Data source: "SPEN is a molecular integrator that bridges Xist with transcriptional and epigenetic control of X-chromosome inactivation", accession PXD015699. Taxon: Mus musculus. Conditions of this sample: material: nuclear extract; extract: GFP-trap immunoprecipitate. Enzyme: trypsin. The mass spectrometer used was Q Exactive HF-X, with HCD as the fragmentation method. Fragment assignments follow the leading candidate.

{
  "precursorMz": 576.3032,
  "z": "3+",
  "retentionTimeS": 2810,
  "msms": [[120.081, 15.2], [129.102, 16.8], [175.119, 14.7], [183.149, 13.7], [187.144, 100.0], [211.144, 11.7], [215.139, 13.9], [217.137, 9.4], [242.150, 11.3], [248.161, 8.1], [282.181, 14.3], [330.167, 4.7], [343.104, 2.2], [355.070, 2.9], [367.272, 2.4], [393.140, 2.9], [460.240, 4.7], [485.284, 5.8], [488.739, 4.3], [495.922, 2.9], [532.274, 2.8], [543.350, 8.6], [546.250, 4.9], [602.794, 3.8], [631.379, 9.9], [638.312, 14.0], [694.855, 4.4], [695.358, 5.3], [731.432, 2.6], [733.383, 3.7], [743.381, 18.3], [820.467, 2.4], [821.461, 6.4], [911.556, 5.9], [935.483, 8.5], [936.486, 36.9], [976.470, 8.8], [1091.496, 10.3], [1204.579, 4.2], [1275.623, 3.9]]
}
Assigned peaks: 175.119 -> y1; 242.150 -> b2; 282.181 -> int. PLA; 488.739 -> y9++; 495.922 -> y14+++; 532.274 -> y4; 546.250 -> y10++; 602.794 -> y11++; 638.312 -> y12++; 694.855 -> y13++; 695.358 -> y13++ isotope; 743.381 -> y14++; 935.483 -> b10-NH3; 976.470 -> y9; 1091.496 -> y10; 1204.579 -> y11; 1275.623 -> y12
Plausible peptides:
1. IQPLAIDGGSKDEIDR - 99%
Cleavages seen: 8 of 15
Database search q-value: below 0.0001
Protein: DNA repair and recombination protein RAD54-like (Rad54l, P70270)
Protein positions: 238-253
Measured neutral mass: 1725.888 Da